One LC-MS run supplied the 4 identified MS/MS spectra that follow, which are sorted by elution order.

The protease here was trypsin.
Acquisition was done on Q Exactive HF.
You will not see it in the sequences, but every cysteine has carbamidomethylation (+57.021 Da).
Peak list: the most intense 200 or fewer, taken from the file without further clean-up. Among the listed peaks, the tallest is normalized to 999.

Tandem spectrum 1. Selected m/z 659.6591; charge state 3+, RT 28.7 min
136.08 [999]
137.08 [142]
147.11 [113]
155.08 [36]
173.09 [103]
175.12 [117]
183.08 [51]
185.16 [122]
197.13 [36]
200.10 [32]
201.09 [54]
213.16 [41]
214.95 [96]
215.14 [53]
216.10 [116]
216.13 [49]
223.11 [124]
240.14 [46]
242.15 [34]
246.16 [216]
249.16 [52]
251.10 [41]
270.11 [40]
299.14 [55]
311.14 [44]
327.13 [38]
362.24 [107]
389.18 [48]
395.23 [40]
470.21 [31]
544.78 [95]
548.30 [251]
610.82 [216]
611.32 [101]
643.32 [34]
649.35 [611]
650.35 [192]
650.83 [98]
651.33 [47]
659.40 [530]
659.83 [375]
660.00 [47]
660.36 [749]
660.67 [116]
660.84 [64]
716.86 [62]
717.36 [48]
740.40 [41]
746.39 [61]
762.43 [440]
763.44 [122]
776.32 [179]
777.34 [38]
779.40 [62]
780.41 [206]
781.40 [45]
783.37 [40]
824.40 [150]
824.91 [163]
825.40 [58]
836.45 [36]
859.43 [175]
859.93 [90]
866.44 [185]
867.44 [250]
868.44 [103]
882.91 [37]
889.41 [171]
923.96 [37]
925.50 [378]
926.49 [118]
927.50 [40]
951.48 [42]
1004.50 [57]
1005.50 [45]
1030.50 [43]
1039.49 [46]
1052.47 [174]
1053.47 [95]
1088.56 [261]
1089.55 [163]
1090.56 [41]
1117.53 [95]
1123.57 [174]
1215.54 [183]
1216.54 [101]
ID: MKEGQSDIYYITGESKK (high, 99%)
Explained intensity: 46%
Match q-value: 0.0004
Peak labels:
136.08,imm(Y)
649.35,y6
762.43,y7
925.50,y8
1088.56,y9
548.30,y5
650.35,y6+i
1215.54,b10
776.32,b7
859.43,y15^2
1052.47,b9
889.41,b8
137.08,imm(Y)+i
763.44,y7+i
216.10,int(QS)
147.11,y1
362.24,y3
1216.54,b10+i
544.78,y9^2
1053.47,b9+i
859.93,y15^2+i
299.14,int(YY-CO)
215.14,int(IT)
216.13,int(SK)
389.18,b3
327.13,int(YY)
197.13,int(IT-H2O)

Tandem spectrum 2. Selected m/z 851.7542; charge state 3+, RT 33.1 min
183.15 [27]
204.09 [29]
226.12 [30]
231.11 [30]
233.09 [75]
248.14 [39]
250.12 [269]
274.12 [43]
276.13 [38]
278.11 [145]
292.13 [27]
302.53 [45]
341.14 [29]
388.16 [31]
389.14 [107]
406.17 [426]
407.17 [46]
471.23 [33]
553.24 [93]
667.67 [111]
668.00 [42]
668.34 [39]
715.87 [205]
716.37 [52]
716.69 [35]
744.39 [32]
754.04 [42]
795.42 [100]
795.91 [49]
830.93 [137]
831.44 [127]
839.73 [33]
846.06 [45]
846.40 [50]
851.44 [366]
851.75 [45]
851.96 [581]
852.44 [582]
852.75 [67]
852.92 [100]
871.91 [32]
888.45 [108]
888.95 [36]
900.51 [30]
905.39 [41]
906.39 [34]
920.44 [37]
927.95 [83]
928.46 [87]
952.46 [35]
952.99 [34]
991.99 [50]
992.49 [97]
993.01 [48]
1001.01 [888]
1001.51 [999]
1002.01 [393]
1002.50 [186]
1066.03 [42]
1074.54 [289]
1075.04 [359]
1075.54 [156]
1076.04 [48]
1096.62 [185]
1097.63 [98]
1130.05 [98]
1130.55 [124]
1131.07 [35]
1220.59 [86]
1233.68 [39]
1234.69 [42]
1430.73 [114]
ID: NYQFPQDAGPMAHPVRPHSYIK (fairly high, 90%)
Explained intensity: 66%
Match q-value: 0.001
Peak labels:
1001.51,y18^2+i
1001.01,y18^2
406.17,b3
1002.01,y18^2+2i
1075.04,y19^2+i
1074.54,y19^2
250.12,a2
1002.50,y18^2+3i
1096.62,y9
1075.54,y19^2+2i
278.11,b2
830.93,y15^2
831.44,y15^2+i
1130.55,y20-NH3^2+i
888.45,y16^2
389.14,b3-NH3
795.42,y14^2
1130.05,y20-NH3^2
1097.63,y9+i
992.49,y18-NH3^2
553.24,b4
846.40,p-NH3^3+i
991.99,y18-H2O^2
1076.04,y19^2+3i
407.17,b3+i
851.75,p^3
846.06,p-NH3^3
1066.03,y19-NH3^2
1234.69,y10+i
1233.68,y10
248.14,int(QF-CO)
276.13,int(QF)
888.95,y16^2+i
716.69,y19^3
952.46,y17^2
744.39,y6
388.16,b3-H2O
226.12,int(PQ)
900.51,y7
341.14,int(PQD)
292.13,int(YQ)

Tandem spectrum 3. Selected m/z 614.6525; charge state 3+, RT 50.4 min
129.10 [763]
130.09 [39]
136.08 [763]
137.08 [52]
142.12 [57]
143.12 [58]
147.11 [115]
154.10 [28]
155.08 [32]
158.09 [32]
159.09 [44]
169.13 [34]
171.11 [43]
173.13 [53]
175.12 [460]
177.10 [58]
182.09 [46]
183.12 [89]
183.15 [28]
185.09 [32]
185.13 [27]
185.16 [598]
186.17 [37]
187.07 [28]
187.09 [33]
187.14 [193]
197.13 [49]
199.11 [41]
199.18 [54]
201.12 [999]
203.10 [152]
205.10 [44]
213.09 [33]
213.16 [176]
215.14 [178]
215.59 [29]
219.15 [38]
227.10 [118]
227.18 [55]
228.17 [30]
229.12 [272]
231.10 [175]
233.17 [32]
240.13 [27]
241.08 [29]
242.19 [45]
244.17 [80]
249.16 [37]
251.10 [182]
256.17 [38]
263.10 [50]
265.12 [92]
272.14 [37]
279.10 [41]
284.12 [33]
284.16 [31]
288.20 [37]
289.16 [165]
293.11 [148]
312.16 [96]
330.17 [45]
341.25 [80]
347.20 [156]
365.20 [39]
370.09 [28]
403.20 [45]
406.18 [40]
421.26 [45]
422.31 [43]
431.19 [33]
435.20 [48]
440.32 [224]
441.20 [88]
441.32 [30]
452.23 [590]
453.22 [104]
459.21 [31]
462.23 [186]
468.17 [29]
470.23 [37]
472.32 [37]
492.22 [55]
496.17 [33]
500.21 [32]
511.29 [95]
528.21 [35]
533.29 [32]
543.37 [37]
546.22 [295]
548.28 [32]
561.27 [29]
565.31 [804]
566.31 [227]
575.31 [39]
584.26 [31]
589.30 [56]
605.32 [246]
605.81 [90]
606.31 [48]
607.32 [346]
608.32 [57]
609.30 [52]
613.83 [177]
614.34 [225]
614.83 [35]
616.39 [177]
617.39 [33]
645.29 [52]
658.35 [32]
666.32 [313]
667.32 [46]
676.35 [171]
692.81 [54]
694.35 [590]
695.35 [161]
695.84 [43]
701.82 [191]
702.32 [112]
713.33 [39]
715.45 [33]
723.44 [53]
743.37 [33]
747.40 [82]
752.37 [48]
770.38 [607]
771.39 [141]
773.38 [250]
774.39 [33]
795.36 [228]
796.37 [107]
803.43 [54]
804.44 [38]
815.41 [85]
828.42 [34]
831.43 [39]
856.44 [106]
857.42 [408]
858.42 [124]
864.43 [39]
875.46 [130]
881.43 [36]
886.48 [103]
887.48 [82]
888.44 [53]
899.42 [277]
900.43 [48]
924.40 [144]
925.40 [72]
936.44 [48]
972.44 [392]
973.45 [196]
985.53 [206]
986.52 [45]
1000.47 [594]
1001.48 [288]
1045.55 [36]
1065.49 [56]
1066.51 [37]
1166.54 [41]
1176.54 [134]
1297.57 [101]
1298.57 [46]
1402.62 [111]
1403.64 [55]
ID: VIKVPEGFDYELYNR (high, 99%)
Explained intensity: 38%
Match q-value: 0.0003
Peak labels:
565.31,y4
136.08,imm(Y)
185.16,a2
452.23,y3
694.35,y5
175.12,y1
857.42,y6
972.44,y7
546.22,int(PEGFD)
566.31,y4+i
440.32,b4
985.53,b9
973.45,y7+i
701.82,y11^2
213.16,b2
676.35,y5-H2O
289.16,y2
695.35,y5+i
1176.54,y9
858.42,y6+i
702.32,y11^2+i
1402.62,y11
815.41,y13^2
341.25,b3
692.81,y11-H2O^2
723.44,b7
137.08,imm(Y)+i
435.20,y3-NH3
422.31,b4-H2O
272.14,y2-NH3
186.17,a2+i
431.19,int(PEGF)
284.12,int(PEG)
158.09,y1-NH3
548.28,y4-NH3
441.32,b4+i

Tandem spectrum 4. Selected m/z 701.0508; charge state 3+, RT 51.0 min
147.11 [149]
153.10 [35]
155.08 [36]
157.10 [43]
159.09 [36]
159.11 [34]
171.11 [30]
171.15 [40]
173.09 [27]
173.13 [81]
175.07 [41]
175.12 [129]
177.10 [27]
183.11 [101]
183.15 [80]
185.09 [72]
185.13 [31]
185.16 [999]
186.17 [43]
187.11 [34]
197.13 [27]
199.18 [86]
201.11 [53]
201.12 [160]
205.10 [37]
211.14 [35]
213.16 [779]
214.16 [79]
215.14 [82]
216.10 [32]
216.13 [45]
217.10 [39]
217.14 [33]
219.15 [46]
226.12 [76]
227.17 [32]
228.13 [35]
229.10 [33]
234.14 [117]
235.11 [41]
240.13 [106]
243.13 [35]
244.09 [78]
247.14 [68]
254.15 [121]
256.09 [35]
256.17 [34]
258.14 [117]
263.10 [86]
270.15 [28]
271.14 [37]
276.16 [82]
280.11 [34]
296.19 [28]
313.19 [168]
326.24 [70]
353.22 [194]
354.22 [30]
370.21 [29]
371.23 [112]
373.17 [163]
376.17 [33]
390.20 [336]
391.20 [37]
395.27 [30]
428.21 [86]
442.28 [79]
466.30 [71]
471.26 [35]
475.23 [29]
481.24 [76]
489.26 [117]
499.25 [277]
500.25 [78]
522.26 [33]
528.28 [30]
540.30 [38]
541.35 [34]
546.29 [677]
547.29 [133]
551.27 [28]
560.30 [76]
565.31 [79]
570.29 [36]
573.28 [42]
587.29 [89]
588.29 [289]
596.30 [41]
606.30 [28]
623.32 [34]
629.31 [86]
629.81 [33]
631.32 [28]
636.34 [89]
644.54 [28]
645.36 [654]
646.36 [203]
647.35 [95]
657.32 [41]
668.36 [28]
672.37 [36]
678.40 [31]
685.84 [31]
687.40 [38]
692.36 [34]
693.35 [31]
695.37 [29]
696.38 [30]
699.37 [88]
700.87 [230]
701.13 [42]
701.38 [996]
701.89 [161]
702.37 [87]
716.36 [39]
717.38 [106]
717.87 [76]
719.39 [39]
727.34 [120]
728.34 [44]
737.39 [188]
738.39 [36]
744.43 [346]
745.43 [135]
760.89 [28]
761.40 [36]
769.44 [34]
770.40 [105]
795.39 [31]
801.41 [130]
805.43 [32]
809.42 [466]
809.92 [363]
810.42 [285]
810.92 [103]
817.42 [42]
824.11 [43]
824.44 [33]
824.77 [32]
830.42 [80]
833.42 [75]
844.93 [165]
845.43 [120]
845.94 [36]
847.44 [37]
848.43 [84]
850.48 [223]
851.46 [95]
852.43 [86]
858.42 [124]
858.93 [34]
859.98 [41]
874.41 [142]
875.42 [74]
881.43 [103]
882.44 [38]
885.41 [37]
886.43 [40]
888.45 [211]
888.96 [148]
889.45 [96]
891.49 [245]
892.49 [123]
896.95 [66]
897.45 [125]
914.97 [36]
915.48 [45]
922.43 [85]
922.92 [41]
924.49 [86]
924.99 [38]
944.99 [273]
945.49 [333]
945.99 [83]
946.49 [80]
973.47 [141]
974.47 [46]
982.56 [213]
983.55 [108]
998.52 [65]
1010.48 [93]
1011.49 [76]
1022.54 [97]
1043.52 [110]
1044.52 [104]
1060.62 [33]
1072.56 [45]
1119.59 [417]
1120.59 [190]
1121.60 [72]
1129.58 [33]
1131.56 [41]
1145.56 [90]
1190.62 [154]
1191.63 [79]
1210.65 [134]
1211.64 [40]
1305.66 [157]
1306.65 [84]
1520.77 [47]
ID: VIISAPSKDAPMFVVGVNEK (high, 99%)
Explained intensity: 58%
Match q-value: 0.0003
Peak labels:
185.16,a2
213.16,b2
546.29,y5
645.36,y6
809.42,y15^2
1119.59,y10
809.92,y15^2+i
744.43,y7
390.20,y3
945.49,y18^2+i
810.42,y15^2+2i
499.25,int(PSKDA)
944.99,y18^2
891.49,y8
982.56,b10
888.45,y17^2
646.36,y6+i
1120.59,y10+i
313.19,int(PSK)
844.93,y16^2
373.17,y3-NH3
201.12,int(IS)
1305.66,y12
1190.62,y11
147.11,y1
888.96,y17^2+i
745.43,y7+i
1210.65,b12
547.29,y5+i
892.49,y8+i
845.43,y16^2+i
489.26,y4
258.14,y2-H2O
983.55,b10+i
717.38,y13^2
810.92,y15^2+3i
183.11,int(IS-H2O)
1022.54,y9
889.45,y17^2+2i
199.18,int(II-CO)
428.21,int(PSKD)
945.99,y18^2+2i
276.16,y2
173.13,int(IS-CO)
946.49,y18^2+3i
1191.63,y11+i
214.16,b2+i
500.25,int(PSKDA)+i
244.09,int(NE)
560.30,y10^2
717.87,y13^2+i
185.09,int(PS)
1121.60,y10+2i
466.30,b5-H2O
326.24,b3
247.14,int(FV)
201.11,int(PM-CO)
1520.77,y14
219.15,int(FV-CO)
216.13,int(SK)
157.10,int(VG)
186.17,a2+i
596.30,int(PSKDAP)
540.30,b11^2
271.14,int(GVN)
391.20,y3+i
761.40,y14^2+i
845.94,y16^2+2i
471.26,y4-H2O
256.17,int(VVG)
229.10,int(PM)
227.17,int(II)
216.10,int(NE-CO)
528.28,y5-H2O
395.27,b4-H2O
370.21,int(VGVN)
695.37,p-NH3^3
631.32,int(PMFVVG)
760.89,y14^2
Probably mixed in: LKEVEAVCNPIITAVYQR, 3+, precursor 701.72. Ions: y1 175.12, b3 371.23, y4 565.31, y5 636.34, y6 737.39, b7 769.44, y7 850.48, b9 1043.52